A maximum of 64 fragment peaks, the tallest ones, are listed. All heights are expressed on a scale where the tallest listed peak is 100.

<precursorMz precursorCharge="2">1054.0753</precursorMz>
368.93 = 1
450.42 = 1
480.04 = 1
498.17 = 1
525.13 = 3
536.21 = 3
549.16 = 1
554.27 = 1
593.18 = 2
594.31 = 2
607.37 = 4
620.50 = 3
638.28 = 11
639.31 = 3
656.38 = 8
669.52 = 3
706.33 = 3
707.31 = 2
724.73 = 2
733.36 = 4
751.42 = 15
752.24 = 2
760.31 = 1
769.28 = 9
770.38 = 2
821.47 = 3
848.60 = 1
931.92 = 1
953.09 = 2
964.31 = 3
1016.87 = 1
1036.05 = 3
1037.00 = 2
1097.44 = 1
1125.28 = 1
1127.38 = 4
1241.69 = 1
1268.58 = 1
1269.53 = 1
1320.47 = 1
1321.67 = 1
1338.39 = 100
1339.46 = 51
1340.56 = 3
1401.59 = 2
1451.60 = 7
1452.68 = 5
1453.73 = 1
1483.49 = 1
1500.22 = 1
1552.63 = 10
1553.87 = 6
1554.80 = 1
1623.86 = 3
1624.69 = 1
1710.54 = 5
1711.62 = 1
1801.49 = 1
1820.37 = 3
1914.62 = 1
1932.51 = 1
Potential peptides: {"LIGLSATLPNYE(me)DVATFLR": 0.90}
PTMs: methylation on E12
Molecular formula: C97H155N23O29
Theoretical neutral mass: 2106.1361 Da
Mass error: -0.0 ppm
Share of listed intensity explained: 78%
Bond coverage: 10 of 18
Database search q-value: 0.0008
Protein: U5 small nuclear ribonucleoprotein 200 kDa helicase (SNRNP200, O75643)
Location: 648-666
Organism: Homo sapiens
Precursor neutral mass: 2106.136 Da
Fragment assignments: y4 (536.21) | y5 (607.37) | y6 (706.33) | y7 (821.47) | y8 (964.31) | y9 (1127.38) | y11 (1338.39) | y12 (1451.60) | y13 (1552.63) | y14 (1623.86) | b7 (656.38) | b8 (769.28) | b13 (1401.59) | b7-H2O (638.28) | b8-H2O (751.42) | b7-H2O isotope (639.31) | y6 isotope (707.31) | b8-H2O isotope (752.24) | b8 isotope (770.38) | y11 isotope (1339.46) | y12 isotope (1452.68) | y14 isotope (1624.69)

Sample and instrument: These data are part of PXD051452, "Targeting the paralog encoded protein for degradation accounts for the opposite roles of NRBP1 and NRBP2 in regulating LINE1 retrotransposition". Organism: Homo sapiens. Conditions of this sample: strain: MCF-7; material: cells; extract: immunoprecipitate, in-gel trypsin digest. Digestion: trypsin. Fragment m/z values are accurate only to about 0.5.